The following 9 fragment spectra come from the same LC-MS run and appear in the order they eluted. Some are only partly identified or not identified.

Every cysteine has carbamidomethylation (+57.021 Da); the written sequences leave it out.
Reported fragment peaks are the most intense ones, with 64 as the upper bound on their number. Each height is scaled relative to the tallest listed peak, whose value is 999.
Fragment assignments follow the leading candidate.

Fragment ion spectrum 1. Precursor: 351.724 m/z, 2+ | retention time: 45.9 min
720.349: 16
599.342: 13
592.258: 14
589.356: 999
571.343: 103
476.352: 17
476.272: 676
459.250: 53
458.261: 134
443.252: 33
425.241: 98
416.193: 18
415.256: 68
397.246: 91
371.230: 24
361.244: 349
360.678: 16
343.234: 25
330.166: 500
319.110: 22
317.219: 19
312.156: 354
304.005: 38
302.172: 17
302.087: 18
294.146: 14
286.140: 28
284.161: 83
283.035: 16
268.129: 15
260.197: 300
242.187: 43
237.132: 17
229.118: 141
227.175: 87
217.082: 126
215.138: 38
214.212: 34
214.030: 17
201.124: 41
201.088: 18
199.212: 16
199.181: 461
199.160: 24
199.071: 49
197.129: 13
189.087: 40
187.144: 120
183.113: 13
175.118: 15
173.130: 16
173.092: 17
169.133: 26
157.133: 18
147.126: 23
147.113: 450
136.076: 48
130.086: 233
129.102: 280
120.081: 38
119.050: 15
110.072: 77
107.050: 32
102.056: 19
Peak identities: none
Candidate: not identified

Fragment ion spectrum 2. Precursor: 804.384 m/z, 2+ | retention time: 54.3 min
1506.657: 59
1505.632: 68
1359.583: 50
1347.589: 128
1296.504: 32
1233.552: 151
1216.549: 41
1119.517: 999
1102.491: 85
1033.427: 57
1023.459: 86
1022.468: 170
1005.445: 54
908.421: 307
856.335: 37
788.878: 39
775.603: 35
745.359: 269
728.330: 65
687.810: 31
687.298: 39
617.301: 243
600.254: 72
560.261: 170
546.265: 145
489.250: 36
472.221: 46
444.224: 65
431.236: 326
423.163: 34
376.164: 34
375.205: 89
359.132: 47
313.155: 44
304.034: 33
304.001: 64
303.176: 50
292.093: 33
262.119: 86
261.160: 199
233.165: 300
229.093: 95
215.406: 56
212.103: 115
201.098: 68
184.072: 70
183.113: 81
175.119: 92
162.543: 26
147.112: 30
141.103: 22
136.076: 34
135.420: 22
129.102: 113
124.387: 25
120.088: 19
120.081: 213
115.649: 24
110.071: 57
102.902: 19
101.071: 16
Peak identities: none
Candidate: none found

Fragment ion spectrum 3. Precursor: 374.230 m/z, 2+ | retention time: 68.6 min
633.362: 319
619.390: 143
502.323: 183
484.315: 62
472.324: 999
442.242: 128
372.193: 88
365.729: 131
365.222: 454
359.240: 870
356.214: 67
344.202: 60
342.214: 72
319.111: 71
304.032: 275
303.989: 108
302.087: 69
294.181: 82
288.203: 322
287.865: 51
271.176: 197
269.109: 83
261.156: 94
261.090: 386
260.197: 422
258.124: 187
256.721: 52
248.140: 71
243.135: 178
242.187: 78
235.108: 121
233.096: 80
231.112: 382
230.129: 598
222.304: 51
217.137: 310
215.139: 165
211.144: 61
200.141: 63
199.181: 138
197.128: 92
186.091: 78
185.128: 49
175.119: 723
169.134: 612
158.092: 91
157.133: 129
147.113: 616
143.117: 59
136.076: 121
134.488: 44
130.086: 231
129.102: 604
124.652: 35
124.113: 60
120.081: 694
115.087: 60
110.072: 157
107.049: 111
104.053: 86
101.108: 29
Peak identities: none
Candidate: not identified

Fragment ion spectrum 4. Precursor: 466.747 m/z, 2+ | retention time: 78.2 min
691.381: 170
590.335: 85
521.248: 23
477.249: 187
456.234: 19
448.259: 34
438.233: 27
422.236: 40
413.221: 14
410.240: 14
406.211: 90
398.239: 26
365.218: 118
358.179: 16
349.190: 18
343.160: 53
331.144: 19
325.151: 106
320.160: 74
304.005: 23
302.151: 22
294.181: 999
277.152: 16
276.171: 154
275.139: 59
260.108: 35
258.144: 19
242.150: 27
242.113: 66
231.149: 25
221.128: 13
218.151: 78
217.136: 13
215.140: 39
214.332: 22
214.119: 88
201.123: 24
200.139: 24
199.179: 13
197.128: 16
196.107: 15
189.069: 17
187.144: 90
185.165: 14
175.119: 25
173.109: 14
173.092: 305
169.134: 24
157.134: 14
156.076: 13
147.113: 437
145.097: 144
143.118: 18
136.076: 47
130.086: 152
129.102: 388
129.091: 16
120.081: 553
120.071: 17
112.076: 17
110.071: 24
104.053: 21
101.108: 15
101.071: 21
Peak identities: none
Candidate: none found

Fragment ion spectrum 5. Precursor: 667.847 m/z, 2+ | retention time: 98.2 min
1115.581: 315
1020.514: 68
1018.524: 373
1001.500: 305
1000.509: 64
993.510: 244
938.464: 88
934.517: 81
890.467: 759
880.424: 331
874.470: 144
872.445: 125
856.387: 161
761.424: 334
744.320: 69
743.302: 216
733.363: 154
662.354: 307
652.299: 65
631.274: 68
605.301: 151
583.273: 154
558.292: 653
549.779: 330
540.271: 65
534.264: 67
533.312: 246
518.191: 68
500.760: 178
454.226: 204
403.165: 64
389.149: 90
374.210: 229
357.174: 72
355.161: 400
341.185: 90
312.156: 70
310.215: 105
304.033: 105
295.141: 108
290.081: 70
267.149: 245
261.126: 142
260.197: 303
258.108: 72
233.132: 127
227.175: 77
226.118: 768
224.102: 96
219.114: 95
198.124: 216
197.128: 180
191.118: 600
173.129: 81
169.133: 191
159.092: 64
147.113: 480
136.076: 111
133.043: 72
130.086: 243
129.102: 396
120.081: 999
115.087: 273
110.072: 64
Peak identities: none
Candidate: none found

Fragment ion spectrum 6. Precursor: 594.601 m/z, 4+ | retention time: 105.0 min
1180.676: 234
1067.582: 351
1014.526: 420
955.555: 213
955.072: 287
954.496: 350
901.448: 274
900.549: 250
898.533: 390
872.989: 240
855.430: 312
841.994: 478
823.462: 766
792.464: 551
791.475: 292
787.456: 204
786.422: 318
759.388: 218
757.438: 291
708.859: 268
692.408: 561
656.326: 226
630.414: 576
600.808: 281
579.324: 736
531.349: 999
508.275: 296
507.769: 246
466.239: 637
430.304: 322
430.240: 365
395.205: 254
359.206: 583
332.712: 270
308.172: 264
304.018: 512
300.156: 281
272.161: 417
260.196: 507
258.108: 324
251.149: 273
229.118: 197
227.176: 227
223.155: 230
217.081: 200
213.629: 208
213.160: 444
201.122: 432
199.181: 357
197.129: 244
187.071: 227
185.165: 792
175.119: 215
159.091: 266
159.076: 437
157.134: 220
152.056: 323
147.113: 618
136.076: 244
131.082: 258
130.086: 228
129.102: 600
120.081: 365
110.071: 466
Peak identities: none
Candidate: unassigned

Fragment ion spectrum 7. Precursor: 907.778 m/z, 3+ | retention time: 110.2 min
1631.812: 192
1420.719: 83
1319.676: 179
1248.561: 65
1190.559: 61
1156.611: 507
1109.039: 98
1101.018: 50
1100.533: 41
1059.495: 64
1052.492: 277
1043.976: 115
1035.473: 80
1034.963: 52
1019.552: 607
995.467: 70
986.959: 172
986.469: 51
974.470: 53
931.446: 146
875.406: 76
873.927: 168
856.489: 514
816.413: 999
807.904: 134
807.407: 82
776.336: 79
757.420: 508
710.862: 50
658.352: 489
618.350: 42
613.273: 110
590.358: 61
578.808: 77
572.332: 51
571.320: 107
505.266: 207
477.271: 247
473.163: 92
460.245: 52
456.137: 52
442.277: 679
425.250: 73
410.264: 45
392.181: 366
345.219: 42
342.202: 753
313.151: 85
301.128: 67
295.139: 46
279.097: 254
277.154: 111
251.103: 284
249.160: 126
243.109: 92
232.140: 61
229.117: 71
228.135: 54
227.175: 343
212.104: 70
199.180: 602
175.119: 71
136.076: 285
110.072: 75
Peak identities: none
Candidate: not identified

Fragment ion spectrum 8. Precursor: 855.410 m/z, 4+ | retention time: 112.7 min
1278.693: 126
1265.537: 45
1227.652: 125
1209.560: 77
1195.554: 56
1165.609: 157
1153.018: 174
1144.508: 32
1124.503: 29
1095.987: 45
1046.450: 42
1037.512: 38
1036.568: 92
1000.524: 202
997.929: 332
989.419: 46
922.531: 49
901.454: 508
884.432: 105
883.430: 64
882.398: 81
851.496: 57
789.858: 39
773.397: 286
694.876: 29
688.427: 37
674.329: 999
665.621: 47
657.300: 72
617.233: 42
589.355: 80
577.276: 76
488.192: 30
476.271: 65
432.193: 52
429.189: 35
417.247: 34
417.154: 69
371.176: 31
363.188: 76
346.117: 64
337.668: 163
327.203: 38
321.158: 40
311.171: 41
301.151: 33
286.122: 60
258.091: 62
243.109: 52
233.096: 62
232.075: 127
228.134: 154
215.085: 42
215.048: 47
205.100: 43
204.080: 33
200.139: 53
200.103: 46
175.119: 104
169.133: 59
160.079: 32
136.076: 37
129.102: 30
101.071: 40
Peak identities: none
Candidate: not identified
Some peaks fit a peptide that may have been co-isolated: MTAQLENAYVLLTDK [z=2] - 233.10 = b2, 363.19 = y3, 432.19 = b4, 476.27 = y4, 589.36 = y5, 688.43 = y6, 922.53 = y8, 1036.57 = y9, 1165.61 = y10, 1278.69 = y11

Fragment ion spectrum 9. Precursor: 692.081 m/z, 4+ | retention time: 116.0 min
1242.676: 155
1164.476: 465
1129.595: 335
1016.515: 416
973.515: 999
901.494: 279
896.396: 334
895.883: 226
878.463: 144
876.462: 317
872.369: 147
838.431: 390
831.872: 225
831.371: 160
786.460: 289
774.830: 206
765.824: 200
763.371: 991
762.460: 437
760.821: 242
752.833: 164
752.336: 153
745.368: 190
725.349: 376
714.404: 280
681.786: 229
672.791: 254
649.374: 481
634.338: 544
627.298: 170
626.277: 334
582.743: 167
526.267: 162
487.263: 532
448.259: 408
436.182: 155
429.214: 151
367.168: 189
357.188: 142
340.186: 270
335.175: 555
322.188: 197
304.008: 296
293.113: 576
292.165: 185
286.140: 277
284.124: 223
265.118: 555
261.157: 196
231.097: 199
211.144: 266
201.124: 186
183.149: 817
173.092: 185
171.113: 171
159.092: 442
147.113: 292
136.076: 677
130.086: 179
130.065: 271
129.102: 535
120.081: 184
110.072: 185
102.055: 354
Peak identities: none
Candidate: no confident match

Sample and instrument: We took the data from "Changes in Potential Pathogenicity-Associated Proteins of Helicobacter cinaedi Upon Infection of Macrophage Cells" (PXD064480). Source organism: Helicobacter cinaedi CCUG 18818 = ATCC BAA-847. Enzyme used for proteolysis: trypsin. Spectra from Q Exactive HF.